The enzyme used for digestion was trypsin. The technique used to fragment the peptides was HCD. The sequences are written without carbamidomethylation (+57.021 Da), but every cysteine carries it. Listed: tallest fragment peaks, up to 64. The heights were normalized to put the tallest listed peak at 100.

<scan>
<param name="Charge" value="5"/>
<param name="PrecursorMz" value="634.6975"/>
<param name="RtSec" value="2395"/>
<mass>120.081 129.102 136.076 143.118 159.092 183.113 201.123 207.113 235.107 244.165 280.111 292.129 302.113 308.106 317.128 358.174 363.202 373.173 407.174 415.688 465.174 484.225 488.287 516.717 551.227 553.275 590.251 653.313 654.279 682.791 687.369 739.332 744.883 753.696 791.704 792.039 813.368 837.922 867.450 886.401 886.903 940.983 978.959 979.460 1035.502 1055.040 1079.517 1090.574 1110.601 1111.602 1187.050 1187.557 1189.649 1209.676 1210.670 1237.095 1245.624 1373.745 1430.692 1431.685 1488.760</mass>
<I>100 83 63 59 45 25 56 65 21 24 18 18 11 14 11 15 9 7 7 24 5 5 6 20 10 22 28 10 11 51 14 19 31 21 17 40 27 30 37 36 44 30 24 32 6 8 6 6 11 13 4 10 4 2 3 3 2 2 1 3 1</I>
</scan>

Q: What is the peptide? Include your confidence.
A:
- AYGVCFVDTSLGKFFIGQFSDDRHCSR | almost certain, 99%

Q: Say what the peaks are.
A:
F immonium	120.081
a2	207.113
Y immonium	136.076
SL internal	201.123
y11++	682.791
y14++ isotope	886.903
y20+++ isotope	792.039
y14++	886.401
y16++ isotope	979.460
y9++	590.251
SL-H2O internal	183.113
y6++	415.688
y16++	978.959
b2	235.107
y8++	516.717
y12++	739.332
b3	292.129
CF-CO internal	280.111
y20+++	791.704
y5++	358.174
CF internal	308.106
GVC internal	317.128
y10++	654.279
b5	551.227
y20++ isotope	1187.557
y6-NH3++	407.174
y17++	1035.502
y20++	1187.050

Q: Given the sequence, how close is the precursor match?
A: The deviation from the calculated m/z of 634.6982 is -1.1 ppm.

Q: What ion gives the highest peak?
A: The signal at m/z 120.081 corresponds to F immonium, namely the immonium ion of phenylalanine.

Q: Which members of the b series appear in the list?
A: b2, b3 and b5.

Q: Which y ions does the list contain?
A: y5, y6, y8, y9, y10, y11, y12, y14, y16, y17 and y20.